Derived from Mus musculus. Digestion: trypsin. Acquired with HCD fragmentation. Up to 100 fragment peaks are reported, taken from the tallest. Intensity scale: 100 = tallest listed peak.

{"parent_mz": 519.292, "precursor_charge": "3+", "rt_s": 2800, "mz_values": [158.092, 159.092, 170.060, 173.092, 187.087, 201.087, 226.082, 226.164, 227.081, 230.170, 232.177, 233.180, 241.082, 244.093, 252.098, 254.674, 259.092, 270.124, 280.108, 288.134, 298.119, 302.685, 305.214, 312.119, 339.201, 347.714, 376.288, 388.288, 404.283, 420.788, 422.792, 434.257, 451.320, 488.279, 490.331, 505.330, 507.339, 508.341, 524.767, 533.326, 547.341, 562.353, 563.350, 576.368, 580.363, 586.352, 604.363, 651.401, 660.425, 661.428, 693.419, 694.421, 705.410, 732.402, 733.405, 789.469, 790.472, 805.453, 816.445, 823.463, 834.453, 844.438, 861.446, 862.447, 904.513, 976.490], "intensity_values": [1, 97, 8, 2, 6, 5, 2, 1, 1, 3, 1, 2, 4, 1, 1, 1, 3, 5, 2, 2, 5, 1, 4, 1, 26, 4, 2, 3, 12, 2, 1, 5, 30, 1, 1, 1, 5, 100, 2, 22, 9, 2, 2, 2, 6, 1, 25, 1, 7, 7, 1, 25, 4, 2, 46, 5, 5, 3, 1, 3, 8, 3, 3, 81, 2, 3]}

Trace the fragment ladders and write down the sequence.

Taking the precursor at m/z 519.292 with its charge of 3+, we get a neutral mass of 1554.854 Da.

In the y series, reading runs from the C-terminus and begins at water plus a proton (19.018):
y1 451.320: +432.302 = K(+304.21)
y2 508.341: +57.021 = G
y3 694.421: +186.080 = W
y4 823.463: +129.042 = E
Remainder from the last y ion to MH+: 732.40 = a gap (residues unknown)

b ions read from the N-terminal end; the starting point is a proton (1.007):
b1 404.283: +403.276 = V with the terminal +304.21
b2 533.326: +129.043 = E
b3 604.363: +71.037 = A
b4 733.405: +129.042 = E
b5 862.447: +129.042 = E
What is left from the last b ion to MH+ less water: 675.40 = a gap (residues unknown)

The peptide comes out as (+304.21)-VEAEEWGK(+304.21), calculated mass 1554.854 Da.

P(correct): 99%
Peak annotations: 508.341 y2, 159.092 imm W, 862.447 b5, 733.405 b4, 451.320 y1, 339.201 y3-NH3²⁺, 604.363 b3, 694.421 y3, 533.326 b2, 404.283 b1, 834.453 a5, 201.087 internal-EA, 305.214 intact tag, 705.410 a4, 347.714 y3²⁺, 241.082 internal-EE-H2O, 823.463 y4, 844.438 b5-H2O, 259.092 internal-EE, 805.453 y4-H2O, 376.288 a1, 576.368 a3, 173.092 internal-EA-CO, 586.352 b3-H2O, 505.330 a2, 226.164 y1²⁺, 254.674 y2²⁺, 490.331 y2-H2O